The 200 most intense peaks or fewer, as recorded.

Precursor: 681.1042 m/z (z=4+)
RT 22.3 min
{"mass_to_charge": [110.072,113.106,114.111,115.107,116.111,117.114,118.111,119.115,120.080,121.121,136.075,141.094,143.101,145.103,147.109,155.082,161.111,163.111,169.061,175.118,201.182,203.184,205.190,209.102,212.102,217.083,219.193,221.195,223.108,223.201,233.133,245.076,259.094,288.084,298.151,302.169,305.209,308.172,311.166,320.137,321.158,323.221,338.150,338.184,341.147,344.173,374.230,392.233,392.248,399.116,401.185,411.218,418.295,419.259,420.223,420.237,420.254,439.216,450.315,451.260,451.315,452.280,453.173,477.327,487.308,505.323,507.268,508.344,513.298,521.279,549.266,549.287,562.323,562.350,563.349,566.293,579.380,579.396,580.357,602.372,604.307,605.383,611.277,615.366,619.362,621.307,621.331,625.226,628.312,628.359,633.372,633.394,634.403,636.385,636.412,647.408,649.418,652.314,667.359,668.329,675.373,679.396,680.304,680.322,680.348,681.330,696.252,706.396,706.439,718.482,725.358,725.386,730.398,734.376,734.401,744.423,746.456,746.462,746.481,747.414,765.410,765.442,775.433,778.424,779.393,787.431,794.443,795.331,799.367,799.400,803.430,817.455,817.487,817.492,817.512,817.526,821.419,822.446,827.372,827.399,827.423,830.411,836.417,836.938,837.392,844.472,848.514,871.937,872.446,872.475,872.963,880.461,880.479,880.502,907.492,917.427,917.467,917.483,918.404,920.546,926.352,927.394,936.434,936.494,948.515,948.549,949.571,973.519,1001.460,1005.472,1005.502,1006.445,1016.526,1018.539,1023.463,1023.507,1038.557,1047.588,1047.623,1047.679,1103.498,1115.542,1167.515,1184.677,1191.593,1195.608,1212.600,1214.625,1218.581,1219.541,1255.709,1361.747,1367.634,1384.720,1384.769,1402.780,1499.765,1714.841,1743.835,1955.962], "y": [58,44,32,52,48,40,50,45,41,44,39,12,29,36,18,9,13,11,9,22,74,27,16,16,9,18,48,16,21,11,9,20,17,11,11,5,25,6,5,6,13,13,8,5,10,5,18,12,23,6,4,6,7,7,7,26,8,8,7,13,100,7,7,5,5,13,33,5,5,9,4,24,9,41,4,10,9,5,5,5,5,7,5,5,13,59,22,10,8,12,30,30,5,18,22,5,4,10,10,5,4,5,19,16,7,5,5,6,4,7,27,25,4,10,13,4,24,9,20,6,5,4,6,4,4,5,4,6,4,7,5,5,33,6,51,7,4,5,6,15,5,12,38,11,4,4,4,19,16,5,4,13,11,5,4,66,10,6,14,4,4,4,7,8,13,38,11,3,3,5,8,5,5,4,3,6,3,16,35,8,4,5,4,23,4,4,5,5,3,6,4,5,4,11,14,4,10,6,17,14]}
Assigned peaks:
451.315 y1 +K(+304.21)
579.380 y2 +Q
765.442 y4 +EG
880.461 y5 +D
392.248 b1 +(+304.21)-S
505.323 b2 +L
562.350 b3 +G
633.394 b4 +A
746.462 b5 +L
817.512 b6 +A
948.549 b7 +M
1047.623 b8 +V
1184.677 b9 +H
1255.709 b10 +A
628.359 b10++
1384.769 b11 +E
1499.765 b12 +N(+0.98)
836.417 b14++ +GD
871.937 b15++ +A
619.362 y3-NH3
615.366 b4-H2O
827.399 b14-H2O++
477.327 a2
288.084 N(+0.98)GD internal
308.172 VHA internal
453.173 HAEN(+0.98) internal
110.072 H immonium
113.106 reporter
114.111 reporter
115.107 reporter
116.111 reporter
117.114 reporter
118.111 reporter
119.115 reporter
121.121 reporter
563.349 b3 isotope
634.403 b4 isotope
872.446 b15++ isotope
Proposed peptides:
#1 (+304.21)-SLGALAMVHAEN(+0.98)GDAVDEGQK(+304.21) - 95%
Mods: an iTRAQ 8-plex tag on the N-terminus, deamidation on N12 and an iTRAQ 8-plex tag on K21
Calculated monoisotopic mass: 2720.3901 Da
Cleavages seen: 18 of 20
Order not fixed by the main ion series: G13-D14, E18-G19

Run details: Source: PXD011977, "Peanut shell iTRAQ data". The sample is from Arachis hypogaea. Digest: trypsin. Analysis was carried out on TripleTOF 5600.